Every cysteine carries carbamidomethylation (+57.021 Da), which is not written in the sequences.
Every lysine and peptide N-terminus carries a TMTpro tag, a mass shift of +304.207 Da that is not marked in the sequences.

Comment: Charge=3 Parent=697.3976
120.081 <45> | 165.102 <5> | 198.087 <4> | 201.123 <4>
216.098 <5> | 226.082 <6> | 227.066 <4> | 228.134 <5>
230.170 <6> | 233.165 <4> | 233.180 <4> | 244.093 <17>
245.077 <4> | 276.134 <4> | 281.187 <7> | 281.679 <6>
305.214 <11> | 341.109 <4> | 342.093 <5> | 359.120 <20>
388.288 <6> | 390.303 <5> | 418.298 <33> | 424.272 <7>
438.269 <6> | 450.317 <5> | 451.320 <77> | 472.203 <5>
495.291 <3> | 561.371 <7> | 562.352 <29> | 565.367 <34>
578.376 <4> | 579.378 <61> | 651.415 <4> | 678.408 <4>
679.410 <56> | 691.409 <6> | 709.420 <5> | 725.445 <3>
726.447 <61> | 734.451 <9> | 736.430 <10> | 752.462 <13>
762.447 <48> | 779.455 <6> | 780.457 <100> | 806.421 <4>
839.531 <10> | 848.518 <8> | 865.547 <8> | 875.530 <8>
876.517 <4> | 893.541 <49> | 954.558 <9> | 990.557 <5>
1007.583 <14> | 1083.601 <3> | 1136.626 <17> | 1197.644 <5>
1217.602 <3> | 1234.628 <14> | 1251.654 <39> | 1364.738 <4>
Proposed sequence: LFNTLNEDLFQK
Estimated confidence: 99%
Modified residues: only the fixed ones | Formula: C84[13C]14H154N18[15N]4O27 | Bond coverage: 11 of 11 | From protein: Heat shock 70 kDa protein 13 (Hspa13, O35162) | Position in protein: 369-380 | Observed mass: 2089.171 Da | Order not shown by the fragments: none
Identified fragments:
* 120.081 = imm(F)
* 198.087 = int. NT-18
* 216.098 = int. NT
* 226.082 = int. NE-18
* 227.066 = int. ED-18
* 228.134 = int. LN
* 244.093 = int. NE
* 245.077 = int. ED
* 276.134 = int. FQ
* 281.679 = y2-17(2+)
* 305.214 = tag ion
* 341.109 = int. NED-18
* 359.120 = int. NED
* 390.303 = a1
* 418.298 = b1
* 451.320 = y1
* 472.203 = int. LNED
* 561.371 = y2-18
* 562.352 = y2-17
* 565.367 = b2
* 579.378 = y2
* 651.415 = a3
* 679.410 = b3
* 709.420 = y3-17
* 726.447 = y3
* 752.462 = a4
* 762.447 = b4-18
* 780.457 = b4
* 839.531 = y4
* 865.547 = a5
* 875.530 = b5-18
* 876.517 = b5-17
* 893.541 = b5
* 954.558 = y5
* 990.557 = b6-17
* 1007.583 = b6
* 1083.601 = y6
* 1136.626 = b7
* 1197.644 = y7
* 1234.628 = b8-17
* 1251.654 = b8
* 1364.738 = b9

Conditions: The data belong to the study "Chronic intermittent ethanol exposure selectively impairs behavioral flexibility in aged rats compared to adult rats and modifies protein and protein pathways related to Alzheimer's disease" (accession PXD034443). Sample: Rattus norvegicus. Sample details: material: hippocampus; time: aged (70 weeks old at start); tmt mix: ethanol gavage and water gavage rats; fraction: 14. Proteins were digested with trypsin. The instrument was Q Exactive HF.